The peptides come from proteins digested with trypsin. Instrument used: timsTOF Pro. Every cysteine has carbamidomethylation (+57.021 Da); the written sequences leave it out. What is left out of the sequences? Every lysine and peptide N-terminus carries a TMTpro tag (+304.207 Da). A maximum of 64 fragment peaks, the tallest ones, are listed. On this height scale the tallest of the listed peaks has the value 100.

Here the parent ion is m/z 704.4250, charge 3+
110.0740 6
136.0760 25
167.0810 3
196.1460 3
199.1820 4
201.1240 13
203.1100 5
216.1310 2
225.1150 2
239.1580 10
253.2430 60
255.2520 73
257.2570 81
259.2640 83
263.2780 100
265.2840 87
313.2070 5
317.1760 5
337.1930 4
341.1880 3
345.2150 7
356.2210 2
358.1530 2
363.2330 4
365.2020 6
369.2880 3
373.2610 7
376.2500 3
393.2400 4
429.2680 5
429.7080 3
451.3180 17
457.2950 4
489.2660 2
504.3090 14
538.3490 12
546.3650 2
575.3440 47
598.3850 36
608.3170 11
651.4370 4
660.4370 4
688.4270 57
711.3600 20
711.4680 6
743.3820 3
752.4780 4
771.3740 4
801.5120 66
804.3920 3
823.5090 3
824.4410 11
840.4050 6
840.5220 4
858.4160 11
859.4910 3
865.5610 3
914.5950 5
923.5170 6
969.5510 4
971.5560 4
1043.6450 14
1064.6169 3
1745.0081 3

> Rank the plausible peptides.
AQALLLEVEEIFK
Chance of being right: 0.99
Competing matches: none

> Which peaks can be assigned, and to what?
376.2500 is b(1), 451.3180 is y(1), 504.3090 is b(2), 575.3440 is b(3), 598.3850 is y(2), 660.4370 is a(4), 688.4270 is b(4), 711.4680 is y(3), 801.5120 is b(5), 914.5950 is b(6), 969.5510 is y(5), 1043.6450 is b(7)

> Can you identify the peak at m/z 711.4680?
The ion at m/z 711.4680 is y(3), corresponding to the last 3 residues (IFK), charge 1+.

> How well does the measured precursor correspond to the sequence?
The deviation from the calculated m/z of 704.4251 is -0.2 ppm.